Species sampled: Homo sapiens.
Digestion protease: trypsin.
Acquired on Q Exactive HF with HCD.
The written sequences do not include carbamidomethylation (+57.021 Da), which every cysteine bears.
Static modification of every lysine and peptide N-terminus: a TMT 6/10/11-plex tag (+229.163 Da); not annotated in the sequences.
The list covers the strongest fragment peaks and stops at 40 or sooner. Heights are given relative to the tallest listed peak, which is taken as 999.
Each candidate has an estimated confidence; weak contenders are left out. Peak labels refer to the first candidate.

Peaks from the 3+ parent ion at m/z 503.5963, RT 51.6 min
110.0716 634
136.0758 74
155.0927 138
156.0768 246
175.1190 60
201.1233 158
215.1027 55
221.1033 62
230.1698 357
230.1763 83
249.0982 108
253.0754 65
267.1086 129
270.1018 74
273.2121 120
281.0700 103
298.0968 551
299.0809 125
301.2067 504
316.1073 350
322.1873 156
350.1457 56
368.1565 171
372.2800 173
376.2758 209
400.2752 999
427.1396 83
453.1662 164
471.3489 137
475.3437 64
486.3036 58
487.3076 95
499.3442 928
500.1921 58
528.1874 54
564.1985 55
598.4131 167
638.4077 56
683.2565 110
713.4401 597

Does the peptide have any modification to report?
Nope.

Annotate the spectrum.
156.08 y(1) +H | 316.11 y(2) +C | 453.17 y(3) +H | 683.26 y(5) +TE | 301.21 b(1) +A | 400.28 b(2) +V | 499.34 b(3) +V | 598.41 b(4) +V | 713.44 b(5) +D | 298.10 y(2)-H2O | 564.20 y(4)-H2O | 273.21 a(1) | 372.28 a(2) | 471.35 a(3) | 215.10 int(VD) | 249.10 int(EH-H2O) | 267.11 int(EH) | 350.15 int(TEH-H2O) | 368.16 int(TEH) | 427.14 int(EHC) | 528.19 int(TEHC) | 110.07 imm(H) | 230.17 tag ion

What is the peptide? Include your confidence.
AVVVDITEHCH
ID confidence: 0.99